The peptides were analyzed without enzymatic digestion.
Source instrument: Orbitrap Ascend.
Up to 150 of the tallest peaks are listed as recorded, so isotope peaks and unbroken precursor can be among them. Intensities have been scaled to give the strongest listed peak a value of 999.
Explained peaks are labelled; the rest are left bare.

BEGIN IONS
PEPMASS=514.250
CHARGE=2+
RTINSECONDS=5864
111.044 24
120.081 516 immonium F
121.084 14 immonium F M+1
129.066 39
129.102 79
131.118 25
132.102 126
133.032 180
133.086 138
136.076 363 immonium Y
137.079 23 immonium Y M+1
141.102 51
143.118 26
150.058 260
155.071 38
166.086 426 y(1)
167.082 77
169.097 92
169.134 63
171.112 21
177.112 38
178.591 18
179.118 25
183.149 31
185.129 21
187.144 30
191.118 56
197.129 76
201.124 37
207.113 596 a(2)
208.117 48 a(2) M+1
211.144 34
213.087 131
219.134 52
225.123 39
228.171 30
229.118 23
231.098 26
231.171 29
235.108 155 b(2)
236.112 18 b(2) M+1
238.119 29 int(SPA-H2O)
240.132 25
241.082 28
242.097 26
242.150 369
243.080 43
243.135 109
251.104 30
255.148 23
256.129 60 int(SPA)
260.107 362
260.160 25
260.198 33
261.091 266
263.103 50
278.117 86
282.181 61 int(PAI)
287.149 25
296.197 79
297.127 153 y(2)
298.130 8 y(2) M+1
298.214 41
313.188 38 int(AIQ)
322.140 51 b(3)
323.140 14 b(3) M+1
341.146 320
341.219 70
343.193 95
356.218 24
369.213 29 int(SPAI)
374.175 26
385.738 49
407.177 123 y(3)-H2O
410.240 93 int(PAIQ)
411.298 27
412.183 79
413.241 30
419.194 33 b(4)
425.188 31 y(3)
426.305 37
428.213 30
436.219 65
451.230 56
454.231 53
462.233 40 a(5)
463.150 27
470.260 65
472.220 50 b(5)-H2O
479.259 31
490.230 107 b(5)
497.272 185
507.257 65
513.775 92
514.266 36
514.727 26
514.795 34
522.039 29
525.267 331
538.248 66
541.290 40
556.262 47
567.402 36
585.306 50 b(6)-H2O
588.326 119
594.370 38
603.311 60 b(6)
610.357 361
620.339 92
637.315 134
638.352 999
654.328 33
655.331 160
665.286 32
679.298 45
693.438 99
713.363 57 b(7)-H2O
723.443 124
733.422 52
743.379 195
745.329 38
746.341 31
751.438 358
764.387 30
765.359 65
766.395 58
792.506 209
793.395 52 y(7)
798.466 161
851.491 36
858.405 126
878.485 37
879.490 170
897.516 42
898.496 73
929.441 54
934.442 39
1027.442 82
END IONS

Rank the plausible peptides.
* AYSPAIQMF [0.99]

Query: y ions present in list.
y1, y2, y3 and y7.

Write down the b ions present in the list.
b2, b3, b4, b5 and b6.